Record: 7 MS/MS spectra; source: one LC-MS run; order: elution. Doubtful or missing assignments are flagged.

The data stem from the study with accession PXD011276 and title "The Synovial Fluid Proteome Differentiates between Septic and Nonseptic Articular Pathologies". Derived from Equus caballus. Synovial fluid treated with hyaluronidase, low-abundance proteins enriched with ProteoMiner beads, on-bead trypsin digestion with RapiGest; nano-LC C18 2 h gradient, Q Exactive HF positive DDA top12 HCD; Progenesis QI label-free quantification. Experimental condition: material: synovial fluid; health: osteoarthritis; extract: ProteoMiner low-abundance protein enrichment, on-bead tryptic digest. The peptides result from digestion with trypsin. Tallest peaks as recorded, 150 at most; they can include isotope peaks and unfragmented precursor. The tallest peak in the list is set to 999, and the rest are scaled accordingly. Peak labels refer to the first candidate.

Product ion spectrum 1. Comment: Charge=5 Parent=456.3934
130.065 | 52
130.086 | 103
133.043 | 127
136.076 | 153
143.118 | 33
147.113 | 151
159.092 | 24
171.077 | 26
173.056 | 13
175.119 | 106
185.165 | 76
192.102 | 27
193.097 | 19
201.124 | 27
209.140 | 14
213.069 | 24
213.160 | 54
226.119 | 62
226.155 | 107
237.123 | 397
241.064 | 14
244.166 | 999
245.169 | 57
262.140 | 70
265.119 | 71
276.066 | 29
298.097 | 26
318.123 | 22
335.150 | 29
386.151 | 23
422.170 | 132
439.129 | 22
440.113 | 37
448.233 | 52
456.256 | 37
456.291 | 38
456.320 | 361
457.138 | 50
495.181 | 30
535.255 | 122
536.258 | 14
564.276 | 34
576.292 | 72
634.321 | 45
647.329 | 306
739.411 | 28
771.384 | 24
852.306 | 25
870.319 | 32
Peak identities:
130.086	y1-NH3
133.043	a1
147.113	y1
262.140	y2
386.151	b3
422.170	y3
535.255	y4
536.258	y4 isotope
564.276	y9²⁺
634.321	y5
771.384	y6
Proposed sequence: C(cam)PQNC(cam)HC(cam)HGDLQHVIC(cam)DK
Match probability: 0.90
Also possible: none in contention
Theoretical neutral mass: 2276.9296 Da
Matched intensity: 19%
Peptide ends: one end was not made by the enzyme

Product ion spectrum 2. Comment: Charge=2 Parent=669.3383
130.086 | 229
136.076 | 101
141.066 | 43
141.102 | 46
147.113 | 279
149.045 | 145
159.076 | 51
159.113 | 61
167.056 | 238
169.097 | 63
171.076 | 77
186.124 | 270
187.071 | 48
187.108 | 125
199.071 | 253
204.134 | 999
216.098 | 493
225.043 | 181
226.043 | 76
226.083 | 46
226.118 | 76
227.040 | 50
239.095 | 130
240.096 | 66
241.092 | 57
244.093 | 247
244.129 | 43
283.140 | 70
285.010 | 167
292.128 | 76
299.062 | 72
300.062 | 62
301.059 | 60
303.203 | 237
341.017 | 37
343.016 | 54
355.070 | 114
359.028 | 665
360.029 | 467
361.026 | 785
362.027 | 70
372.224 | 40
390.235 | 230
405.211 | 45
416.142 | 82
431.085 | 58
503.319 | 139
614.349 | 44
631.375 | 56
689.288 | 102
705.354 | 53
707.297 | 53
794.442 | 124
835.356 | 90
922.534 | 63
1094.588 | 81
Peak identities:
130.086	y1-NH3
136.076	immonium Y
147.113	y1
159.076	int. EG-CO
186.124	y2-H2O
187.071	int. EG
187.108	y2-NH3
204.134	y2
216.098	a2
226.083	b2-H2O
244.093	b2
244.129	int. DK
292.128	int. YQ
303.203	y3
372.224	y4-H2O
390.235	y4
405.211	int. YQL
416.142	b4
503.319	y5
614.349	y6-NH3
631.375	y6
689.288	b6-H2O
707.297	b6
794.442	y7
835.356	b7
922.534	y8
1094.588	y10
Proposed sequence: (cam)-GEGDKYQLSVGK
Match probability: 0.70
Also possible: none in contention

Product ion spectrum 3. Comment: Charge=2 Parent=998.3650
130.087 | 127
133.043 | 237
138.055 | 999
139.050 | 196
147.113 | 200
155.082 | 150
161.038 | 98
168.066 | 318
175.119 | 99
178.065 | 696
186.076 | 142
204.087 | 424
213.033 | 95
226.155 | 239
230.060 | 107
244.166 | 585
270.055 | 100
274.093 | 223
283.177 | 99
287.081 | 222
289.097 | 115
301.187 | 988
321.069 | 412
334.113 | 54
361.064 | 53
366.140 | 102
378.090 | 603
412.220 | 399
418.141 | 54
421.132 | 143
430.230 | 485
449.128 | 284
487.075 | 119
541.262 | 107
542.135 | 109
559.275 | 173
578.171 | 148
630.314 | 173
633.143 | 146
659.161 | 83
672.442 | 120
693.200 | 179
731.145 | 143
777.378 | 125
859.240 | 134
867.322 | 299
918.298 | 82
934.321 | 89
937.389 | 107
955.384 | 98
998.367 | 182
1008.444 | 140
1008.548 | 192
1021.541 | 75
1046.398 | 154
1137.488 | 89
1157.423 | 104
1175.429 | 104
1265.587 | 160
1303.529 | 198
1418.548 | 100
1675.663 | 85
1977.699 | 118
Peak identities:
130.087	y1-NH3
133.043	a1
147.113	y1
155.082	int. GP
226.155	y2-H2O
244.166	y2
283.177	y3-H2O
289.097	int. C(cam)GA
301.187	y3
321.069	b2
378.090	b3
412.220	y4-H2O
418.141	int. C(cam)GAE
421.132	a4
430.230	y4
449.128	b4
541.262	y5-H2O
559.275	y5
578.171	b5
630.314	y6
731.145	b6
777.378	y7
859.240	b7
998.367	p²⁺
1008.444	y9
1137.488	y10
1265.587	y11
1418.548	y12
1675.663	y15
Proposed sequence: C(cam)C(cam)GAEDKEAC(cam)FAEEGPK with a calcium ion in place of two protons (+37.947 Da); the site is not settled
Match probability: 0.90
Also possible: none in contention

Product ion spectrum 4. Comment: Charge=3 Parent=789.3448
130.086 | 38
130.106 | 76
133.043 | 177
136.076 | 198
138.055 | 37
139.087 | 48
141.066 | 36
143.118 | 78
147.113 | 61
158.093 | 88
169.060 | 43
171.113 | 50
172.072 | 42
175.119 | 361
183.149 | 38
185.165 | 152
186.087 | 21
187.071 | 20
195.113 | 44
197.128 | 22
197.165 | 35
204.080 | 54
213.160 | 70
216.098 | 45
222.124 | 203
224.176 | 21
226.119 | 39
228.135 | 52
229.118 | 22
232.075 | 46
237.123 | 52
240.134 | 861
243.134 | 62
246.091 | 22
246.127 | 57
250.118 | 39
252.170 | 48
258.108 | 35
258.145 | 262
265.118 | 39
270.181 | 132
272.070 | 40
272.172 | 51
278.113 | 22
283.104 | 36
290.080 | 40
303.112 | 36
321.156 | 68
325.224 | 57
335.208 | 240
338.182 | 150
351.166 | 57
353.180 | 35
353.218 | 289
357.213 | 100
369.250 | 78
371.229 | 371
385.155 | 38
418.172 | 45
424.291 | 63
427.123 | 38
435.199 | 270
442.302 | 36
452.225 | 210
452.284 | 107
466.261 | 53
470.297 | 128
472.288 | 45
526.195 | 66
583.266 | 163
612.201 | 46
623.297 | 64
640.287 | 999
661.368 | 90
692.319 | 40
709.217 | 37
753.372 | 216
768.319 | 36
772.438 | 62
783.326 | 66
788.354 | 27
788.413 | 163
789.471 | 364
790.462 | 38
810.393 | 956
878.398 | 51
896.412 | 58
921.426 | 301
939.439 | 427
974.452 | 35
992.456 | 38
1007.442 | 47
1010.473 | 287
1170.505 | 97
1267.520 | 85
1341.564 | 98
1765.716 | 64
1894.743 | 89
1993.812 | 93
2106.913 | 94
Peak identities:
133.043	immonium C(cam)
136.076	immonium Y
143.118	int. GL-CO
158.093	y1-NH3
169.060	int. EG-H2O
171.113	int. GL
172.072	int. GN
175.119	y1
185.165	int. LV-CO
187.071	int. EG
204.080	int. C(cam)A-CO
213.160	int. LV
228.135	int. GLG
232.075	int. C(cam)A
240.134	b2-H2O
243.134	int. LE
246.091	int. MN
250.118	int. NY-CO
258.108	int. AEG
258.145	b2
278.113	int. NY
303.112	int. GMN
321.156	y2-NH3
338.182	y2
353.218	b3-H2O
371.229	b3
427.123	int. E(al)C(cam)L
435.199	y3-NH3
442.302	a4
452.225	y3
452.284	b4-H2O
470.297	b4
583.266	y4
623.297	b5
640.287	y5
753.372	y6
783.326	b6
810.393	y7
878.398	b7-H2O
896.412	b7
921.426	y8-H2O
939.439	y8
992.456	y9-H2O
1007.442	b8-H2O
1010.473	y9
1170.505	y10
1267.520	y11-NH3
1341.564	y12
Proposed sequence: EKLVEC(cam)LEGNC(cam)AEGLGMNYR plus an aluminium ion in place of three protons (+23.958 Da), site not determined
Match probability: 0.90
Also possible: none in contention

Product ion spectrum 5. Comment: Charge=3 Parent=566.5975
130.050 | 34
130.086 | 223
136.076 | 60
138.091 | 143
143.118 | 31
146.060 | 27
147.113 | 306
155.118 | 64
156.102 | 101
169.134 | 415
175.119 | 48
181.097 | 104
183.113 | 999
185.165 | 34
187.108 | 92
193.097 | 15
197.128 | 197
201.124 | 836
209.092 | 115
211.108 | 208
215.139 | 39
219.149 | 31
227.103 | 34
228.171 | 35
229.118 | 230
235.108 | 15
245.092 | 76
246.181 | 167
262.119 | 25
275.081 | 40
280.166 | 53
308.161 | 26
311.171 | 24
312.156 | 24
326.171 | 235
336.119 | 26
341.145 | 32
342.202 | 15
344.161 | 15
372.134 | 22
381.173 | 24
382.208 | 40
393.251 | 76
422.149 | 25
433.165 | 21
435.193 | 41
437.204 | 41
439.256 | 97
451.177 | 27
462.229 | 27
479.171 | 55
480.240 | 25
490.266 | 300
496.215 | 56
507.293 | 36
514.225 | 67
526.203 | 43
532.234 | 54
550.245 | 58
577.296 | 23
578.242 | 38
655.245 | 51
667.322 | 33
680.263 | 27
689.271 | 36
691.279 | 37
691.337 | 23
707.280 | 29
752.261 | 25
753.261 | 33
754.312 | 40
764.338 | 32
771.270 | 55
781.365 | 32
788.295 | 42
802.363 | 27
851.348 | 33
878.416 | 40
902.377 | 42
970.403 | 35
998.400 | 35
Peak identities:
130.086	y1-NH3
147.113	y1
197.128	y3²⁺
201.124	a2
211.108	b2-H2O
228.171	y2-H2O
229.118	b2
246.181	y2
262.119	int. NF
275.081	int. NC(cam)
308.161	int. PVE-H2O
326.171	int. PVE
342.202	int. VEL
372.134	int. PNC(cam)
393.251	y3
422.149	int. C(cam)NF
439.256	int. PVEL
451.177	a4
479.171	b4
490.266	y4-NH3
507.293	y4
550.245	a5
578.242	b5
667.322	y5
689.271	b6-H2O
707.280	b6
764.338	y6-NH3
781.365	y6
802.363	b7-H2O
878.416	y7
Proposed sequence: EVEPVELPNC(cam)NFVK and an aluminium ion in place of three protons (+23.958 Da), position not fixed by the fragments
Match probability: 0.90
Also possible: none in contention

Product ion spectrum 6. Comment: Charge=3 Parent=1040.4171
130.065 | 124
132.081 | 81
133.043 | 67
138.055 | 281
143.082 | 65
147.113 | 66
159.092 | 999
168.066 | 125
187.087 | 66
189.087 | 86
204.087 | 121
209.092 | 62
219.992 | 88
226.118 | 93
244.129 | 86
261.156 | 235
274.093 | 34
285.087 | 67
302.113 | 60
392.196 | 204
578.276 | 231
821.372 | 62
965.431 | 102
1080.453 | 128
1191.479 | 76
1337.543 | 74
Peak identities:
133.043	immonium C(cam)
147.113	y1
159.092	immonium W
189.087	b2
244.129	y2-NH3
261.156	y2
302.113	int. WD
392.196	y3
578.276	y4
821.372	y6
965.431	y8
1080.453	y9
1191.479	y10-NH3
Proposed sequence: STWDNDNDRFEGNC(cam)AEQDGSGWWMNK
Match probability: 0.90
Also possible: none in contention
Theoretical neutral mass: 3118.2206 Da
Matched intensity: 65%
Peptide ends: one end was not made by the enzyme

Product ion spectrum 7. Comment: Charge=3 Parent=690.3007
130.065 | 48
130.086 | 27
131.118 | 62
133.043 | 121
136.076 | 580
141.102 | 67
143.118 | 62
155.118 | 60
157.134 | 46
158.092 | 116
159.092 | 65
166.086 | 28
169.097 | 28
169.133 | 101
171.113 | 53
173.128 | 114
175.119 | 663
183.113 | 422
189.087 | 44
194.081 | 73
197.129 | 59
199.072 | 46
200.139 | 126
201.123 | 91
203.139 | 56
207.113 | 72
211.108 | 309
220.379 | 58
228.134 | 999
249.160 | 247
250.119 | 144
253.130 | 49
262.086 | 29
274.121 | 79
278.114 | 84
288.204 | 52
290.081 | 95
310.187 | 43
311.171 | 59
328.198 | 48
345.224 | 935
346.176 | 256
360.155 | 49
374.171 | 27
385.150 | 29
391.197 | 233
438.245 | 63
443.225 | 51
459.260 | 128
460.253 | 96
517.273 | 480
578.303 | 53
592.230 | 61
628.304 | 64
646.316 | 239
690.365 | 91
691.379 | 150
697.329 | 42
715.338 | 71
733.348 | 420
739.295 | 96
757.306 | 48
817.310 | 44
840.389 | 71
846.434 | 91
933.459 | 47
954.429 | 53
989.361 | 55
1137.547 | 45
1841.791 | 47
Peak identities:
133.043	immonium C(cam)
136.076	immonium Y
143.118	int. GI-CO
158.092	y1-NH3
171.113	int. GI
173.128	int. SL-CO
175.119	y1
183.113	int. SL-H2O
200.139	a2
201.123	int. SL
211.108	b2-NH3
228.134	b2
250.119	int. NY-CO
274.121	int. IC(cam)
278.114	int. NY
288.204	y2
328.198	y3-NH3
345.224	y3
374.171	b3-NH3
391.197	b3
443.225	y4-NH3
460.253	y4
517.273	y5
628.304	y6-H2O
646.316	y6
715.338	y7-H2O
733.348	y7
817.310	b6
846.434	y8
933.459	y9
989.361	b8
1137.547	y11
Proposed sequence: LNYIC(cam)EDGFSLSEGDGIR with an aluminium ion in place of three protons (+23.958 Da) (unlocalised)
Match probability: 0.90
Also possible: none in contention